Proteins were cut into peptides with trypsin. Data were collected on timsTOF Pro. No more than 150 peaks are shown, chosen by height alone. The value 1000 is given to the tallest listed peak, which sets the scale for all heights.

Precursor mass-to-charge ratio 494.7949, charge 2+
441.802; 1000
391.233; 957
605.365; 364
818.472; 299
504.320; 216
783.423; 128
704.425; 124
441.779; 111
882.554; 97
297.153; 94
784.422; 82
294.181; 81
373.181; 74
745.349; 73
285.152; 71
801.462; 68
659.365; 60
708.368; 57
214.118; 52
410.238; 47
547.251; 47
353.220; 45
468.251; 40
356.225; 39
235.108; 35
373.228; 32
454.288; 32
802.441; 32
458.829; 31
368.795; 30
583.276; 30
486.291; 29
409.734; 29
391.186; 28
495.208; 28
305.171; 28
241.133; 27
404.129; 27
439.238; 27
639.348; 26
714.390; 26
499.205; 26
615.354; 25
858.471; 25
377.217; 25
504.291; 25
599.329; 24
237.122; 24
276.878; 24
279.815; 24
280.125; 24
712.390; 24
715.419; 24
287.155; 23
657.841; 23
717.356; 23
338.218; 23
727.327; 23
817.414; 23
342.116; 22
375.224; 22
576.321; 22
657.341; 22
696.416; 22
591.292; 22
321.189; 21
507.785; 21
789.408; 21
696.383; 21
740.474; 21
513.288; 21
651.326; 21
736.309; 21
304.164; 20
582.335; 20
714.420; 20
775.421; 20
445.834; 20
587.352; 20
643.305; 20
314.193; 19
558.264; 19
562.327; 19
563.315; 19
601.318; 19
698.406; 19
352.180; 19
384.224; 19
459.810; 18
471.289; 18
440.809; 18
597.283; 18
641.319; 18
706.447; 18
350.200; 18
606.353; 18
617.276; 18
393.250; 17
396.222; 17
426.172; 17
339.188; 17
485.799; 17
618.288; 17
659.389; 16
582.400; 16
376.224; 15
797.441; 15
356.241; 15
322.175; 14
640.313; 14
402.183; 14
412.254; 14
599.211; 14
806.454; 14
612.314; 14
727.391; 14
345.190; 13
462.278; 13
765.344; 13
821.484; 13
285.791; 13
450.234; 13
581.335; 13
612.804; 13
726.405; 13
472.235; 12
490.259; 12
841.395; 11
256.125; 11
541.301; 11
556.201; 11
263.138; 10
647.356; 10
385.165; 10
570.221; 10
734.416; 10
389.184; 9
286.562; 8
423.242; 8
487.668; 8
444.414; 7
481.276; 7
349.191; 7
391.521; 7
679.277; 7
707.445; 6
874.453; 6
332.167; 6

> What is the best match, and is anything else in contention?
  GLNVTIPFK, confident, 99%

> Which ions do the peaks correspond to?
391.233 -> y3 | 605.365 -> y5 | 818.472 -> y7 | 504.320 -> y4 | 704.425 -> y6 | 294.181 -> y2 | 285.152 -> b3 | 801.462 -> y7-NH3 | 468.251 -> b5-NH3 | 486.291 -> p-NH3(2+) | 409.734 -> y7(2+) | 587.352 -> y5-H2O | 384.224 -> b4 | 485.799 -> p-H2O(2+) | 581.335 -> b6-NH3

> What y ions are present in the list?
y2, y3, y4, y5, y6 and y7.

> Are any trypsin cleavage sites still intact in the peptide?
No.

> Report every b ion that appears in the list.
b3 and b4.